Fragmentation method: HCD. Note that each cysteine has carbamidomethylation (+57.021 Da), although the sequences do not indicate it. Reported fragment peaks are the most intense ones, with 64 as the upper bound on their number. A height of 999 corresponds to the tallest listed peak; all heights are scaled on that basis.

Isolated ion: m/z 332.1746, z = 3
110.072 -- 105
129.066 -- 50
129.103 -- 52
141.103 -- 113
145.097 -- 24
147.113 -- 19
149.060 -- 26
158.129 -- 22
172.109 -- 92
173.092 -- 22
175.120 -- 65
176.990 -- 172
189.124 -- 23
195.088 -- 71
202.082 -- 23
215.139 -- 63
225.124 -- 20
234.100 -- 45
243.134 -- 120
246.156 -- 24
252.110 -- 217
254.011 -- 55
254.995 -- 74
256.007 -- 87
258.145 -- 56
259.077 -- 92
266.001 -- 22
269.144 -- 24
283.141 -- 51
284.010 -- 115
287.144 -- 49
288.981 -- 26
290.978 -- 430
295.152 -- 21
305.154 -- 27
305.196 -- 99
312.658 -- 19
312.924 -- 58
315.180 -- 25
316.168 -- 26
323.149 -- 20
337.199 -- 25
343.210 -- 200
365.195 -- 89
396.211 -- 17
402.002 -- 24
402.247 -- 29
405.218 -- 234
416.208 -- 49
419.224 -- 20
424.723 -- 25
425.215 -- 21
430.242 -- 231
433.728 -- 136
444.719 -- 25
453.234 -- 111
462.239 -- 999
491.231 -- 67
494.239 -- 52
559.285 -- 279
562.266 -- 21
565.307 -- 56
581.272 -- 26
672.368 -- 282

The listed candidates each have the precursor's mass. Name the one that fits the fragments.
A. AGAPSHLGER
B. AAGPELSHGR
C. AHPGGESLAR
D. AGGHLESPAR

Candidate D, AGGHLESPAR. b and y ions matched: 4 for A, 2 for B, 3 for C and 13 for D.

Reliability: 99%
Marked peaks: imm H at 110.072 | b2 at 129.066 | y3 2+ at 172.109 | y1 at 175.120 | GH internal at 195.088 | LE-CO internal at 215.139 | LE-H2O internal at 225.124 | LE internal at 243.134 | y2 at 246.156 | GGH internal at 252.110 | b6 2+ at 283.141 | a4 at 295.152 | b4 at 323.149 | y3 at 343.210 | GGHL internal at 365.195 | y7-H2O 2+ at 396.211 | y7 2+ at 405.218 | y8-H2O 2+ at 424.723 | y8-NH3 2+ at 425.215 | y4 at 430.242 | y8 2+ at 433.728 | y9-H2O 2+ at 453.234 | y9 2+ at 462.239 | y5 at 559.285 | y6 at 672.368